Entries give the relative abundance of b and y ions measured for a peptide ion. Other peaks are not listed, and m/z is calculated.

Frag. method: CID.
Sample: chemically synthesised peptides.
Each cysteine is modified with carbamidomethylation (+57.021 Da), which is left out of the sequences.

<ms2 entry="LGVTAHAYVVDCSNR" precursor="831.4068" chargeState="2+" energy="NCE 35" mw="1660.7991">
<mz_array>270.181 289.162 325.685 371.229 376.194 407.216 425.198 442.266 456.751 506.285 506.729 536.225 542.248 563.798 579.325 610.777 643.814 646.296 650.362 651.252 687.330 696.820 744.351 746.354 750.320 774.865 813.425 849.388 912.494 1011.562 1012.452 1083.489 1126.589 1220.548 1286.620 1291.585 1392.632 1487.695</mz_array>
<intensity_array>3 1 4 4 3 3 4 7 10 8 4 37 3 5 19 29 4 14 32 42 4 16 3 10 44 10 100 25 18 21 63 59 36 34 1 7 1 4</intensity_array>
<assignment>"b(3)" "y(2)" "b(7)(2+)" "b(4)" "y(3)" "b(8)(2+)" "y(7)(2+)" "b(5)" "b(9)(2+)" "b(10)(2+)" "y(8)(2+)" "y(4)" "y(9)(2+)" "b(11)(2+)" "b(6)" "y(10)(2+)" "b(12)(2+)" "y(11)(2+)" "b(7)" "y(5)" "b(13)(2+)" "y(12)(2+)" "b(14)(2+)" "y(13)(2+)" "y(6)" "y(14)(2+)" "b(8)" "y(7)" "b(9)" "b(10)" "y(8)" "y(9)" "b(11)" "y(10)" "b(12)" "y(11)" "y(12)" "b(14)"</assignment>
</ms2>

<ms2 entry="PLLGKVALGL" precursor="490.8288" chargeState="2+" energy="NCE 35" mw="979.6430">
<mz_array>189.123 211.144 302.207 324.228 340.229 373.245 381.250 385.760 396.771 425.281 442.302 472.313 509.345 600.408 608.413 657.429 679.450 770.513 792.534 849.556 883.598</mz_array>
<intensity_array>5 28 3 10 2 2 2 2 10 9 5 25 3 4 4 39 11 100 14 5 9</intensity_array>
<assignment>"y(2)" "b(2)" "y(3)" "b(3)" "b(7)(2+)" "y(4)" "b(4)" "y(8)(2+)" "b(8)(2+)" "b(9)(2+)" "y(9)(2+)" "y(5)" "b(5)" "y(6)" "b(6)" "y(7)" "b(7)" "y(8)" "b(8)" "b(9)" "y(9)"</assignment>
</ms2>

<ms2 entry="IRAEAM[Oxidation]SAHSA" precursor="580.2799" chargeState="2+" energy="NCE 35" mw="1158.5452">
<mz_array>177.087 270.192 314.146 385.183 388.192 423.711 445.687 470.272 472.215 492.240 523.738 535.756 541.309 619.250 688.345 690.288 775.377 819.330 846.414 890.367 983.473</mz_array>
<intensity_array>1 3 8 1 3 2 6 11 6 100 3 95 12 5 5 4 3 2 46 5 5</intensity_array>
<assignment>"y(2)" "b(2)" "y(3)" "y(4)" "b(7)(2+)" "b(8)(2+)" "y(9)(2+)" "b(4)" "y(5)" "b(9)(2+)" "y(10)(2+)" "b(10)(2+)" "b(5)" "y(6)" "b(6)" "y(7)" "b(7)" "y(8)" "b(8)" "y(9)" "b(9)"</assignment>
</ms2>

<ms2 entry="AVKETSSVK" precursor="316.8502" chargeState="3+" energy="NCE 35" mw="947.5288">
<mz_array>147.113 167.110 171.113 210.626 246.181 261.150 265.153 299.208 308.669 325.671 333.213 352.185 389.719 401.719 420.245 428.250 439.253 521.293 529.298</mz_array>
<intensity_array>11 1 16 2 3 3 5 17 15 1 17 3 100 9 9 2 25 2 2</intensity_array>
<assignment>"y(1)" "y(3)(2+)" "b(2)" "y(4)(2+)" "y(2)" "y(5)(2+)" "b(5)(2+)" "b(3)" "b(6)(2+)" "y(6)(2+)" "y(3)" "b(7)(2+)" "y(7)(2+)" "b(8)(2+)" "y(4)" "b(4)" "y(8)(2+)" "y(5)" "b(5)"</assignment>
</ms2>

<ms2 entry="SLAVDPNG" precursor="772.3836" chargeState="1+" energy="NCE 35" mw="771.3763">
<mz_array>272.160 287.135 371.229 402.162 486.256 501.230 572.267 583.309 685.352 697.352</mz_array>
<intensity_array>5 100 8 59 43 16 38 5 2 18</intensity_array>
<assignment>"b(3)" "y(3)" "b(4)" "y(4)" "b(5)" "y(5)" "y(6)" "b(6)" "y(7)" "b(7)"</assignment>
</ms2>